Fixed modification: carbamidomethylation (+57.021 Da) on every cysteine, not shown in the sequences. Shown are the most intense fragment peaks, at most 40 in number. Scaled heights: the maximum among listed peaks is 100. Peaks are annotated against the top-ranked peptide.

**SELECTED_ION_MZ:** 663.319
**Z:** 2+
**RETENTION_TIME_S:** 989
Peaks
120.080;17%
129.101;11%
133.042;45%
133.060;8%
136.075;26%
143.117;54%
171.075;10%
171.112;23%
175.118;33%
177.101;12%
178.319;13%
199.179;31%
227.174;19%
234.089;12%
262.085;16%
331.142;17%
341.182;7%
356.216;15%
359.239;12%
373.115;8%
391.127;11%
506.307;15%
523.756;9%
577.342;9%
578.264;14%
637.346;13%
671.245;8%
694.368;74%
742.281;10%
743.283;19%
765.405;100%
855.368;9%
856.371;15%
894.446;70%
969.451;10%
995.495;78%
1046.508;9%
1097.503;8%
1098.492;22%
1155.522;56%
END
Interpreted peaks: 175.118 y(1), 359.239 y(3), 506.307 y(4), 637.346 y(5), 694.368 y(6), 765.405 y(7), 894.446 y(8), 995.495 y(9), 1155.522 y(10), 578.264 y(10)++, 171.112 b(2), 331.142 b(3), 143.117 a(2), 234.089 int CT-CO, 262.085 int CT, 373.115 int CTE-H2O, 391.127 int CTE, 120.080 F immonium, 133.042 C(cam) immonium
Rank 1: AVCTEAGMFAIR (99%)
Calculated monoisotopic mass: 1324.6268 Da
Intensity explained: 70%
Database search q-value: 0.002
Source protein: Proteasome-activating nucleotidase (pan, Q6LWR0)
Residues the ladder does not order: A1-V2, A10-I11

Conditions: The sample material stems from Methanococcus maripaludis. Conditions of this sample: material: Strep-Tactin affinity-purified protein complexes. For digestion, trypsin was used. MS instrument: Orbitrap Fusion Lumos.